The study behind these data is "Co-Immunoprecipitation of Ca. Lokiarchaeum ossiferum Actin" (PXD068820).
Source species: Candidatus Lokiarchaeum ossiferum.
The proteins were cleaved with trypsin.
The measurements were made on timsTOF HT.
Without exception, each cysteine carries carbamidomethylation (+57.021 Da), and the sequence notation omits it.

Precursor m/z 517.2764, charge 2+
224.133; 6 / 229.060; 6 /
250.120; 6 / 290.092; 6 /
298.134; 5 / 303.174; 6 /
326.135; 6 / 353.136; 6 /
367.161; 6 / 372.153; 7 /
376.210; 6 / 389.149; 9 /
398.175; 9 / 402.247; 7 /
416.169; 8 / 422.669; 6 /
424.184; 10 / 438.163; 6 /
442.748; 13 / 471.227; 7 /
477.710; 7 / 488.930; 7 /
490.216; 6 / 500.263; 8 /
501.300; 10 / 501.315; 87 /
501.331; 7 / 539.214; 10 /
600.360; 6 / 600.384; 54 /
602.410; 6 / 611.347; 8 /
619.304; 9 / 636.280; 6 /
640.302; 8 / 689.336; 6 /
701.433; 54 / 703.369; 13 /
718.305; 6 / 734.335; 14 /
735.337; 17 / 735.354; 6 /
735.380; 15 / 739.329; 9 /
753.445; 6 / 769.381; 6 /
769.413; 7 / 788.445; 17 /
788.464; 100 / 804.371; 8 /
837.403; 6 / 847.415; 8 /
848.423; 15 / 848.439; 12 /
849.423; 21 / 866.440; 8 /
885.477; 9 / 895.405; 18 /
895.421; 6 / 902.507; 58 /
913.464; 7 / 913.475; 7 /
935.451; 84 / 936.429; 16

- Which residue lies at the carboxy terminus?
  R = arginine.

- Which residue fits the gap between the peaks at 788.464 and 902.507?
  Difference 114.043, in line with asparagine (N) (residue mass 114.043).

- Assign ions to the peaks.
  * 402.247 = y_3
* 501.315 = y_4
* 600.384 = y_5
* 701.433 = y_6
* 788.464 = y_7
* 902.507 = y_8
* 885.477 = y_8-NH3
* 442.748 = y_8-H2O++

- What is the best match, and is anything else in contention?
  MNSTVVVQR - 99%

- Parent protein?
  Small ribosomal subunit protein uS17 (rps17, A0ABY6HUU1), residues 47 to 55.

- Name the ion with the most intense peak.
  Ion: y_7. m/z: 788.464. Corresponds to the last 7 residues (STVVVQR), charge 1+.

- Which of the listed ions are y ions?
  y3, y4, y5, y6, y7 and y8.